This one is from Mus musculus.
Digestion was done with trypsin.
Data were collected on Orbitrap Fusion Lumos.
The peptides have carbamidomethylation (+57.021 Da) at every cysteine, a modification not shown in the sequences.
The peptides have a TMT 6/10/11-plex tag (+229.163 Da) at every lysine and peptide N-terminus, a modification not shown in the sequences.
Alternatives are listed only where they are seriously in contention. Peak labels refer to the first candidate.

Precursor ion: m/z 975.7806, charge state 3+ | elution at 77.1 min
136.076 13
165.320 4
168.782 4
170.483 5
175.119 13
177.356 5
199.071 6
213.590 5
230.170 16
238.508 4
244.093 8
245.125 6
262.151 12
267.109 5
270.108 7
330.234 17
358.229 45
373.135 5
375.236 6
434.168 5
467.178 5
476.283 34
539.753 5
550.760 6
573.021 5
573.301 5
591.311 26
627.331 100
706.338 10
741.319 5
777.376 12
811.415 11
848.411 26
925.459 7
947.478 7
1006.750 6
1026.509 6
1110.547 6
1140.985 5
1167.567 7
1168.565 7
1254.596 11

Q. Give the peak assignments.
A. y1 +R at 175.119 | y2 +S at 262.151 | y3 +L at 375.236 | y4 +T at 476.283 | y5 +D at 591.311 | y6 +D at 706.338 | y7 +A at 777.376 | y8 +A at 848.411 | y9 +V at 947.478 | y10 +Y at 1110.547 | y11 +G at 1167.567 | y12 +S at 1254.596 | b1 +Q at 358.229 | b4 +PGD at 627.331 | b6 +PS at 811.415 | b7 +N at 925.459 | b8 +T at 1026.509 | y2-NH3 at 245.125 | y5-H2O at 573.301 | a1 at 330.234 | internal DGA at 244.093 | internal PGD at 270.108 | internal AEDG at 373.135 | imm. Y at 136.076 | whole tag at 230.170 | y11 M+1 at 1168.565

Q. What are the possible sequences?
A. QPGDPSNTSAEDGADSGYVAADDTLSR (confidence 99%)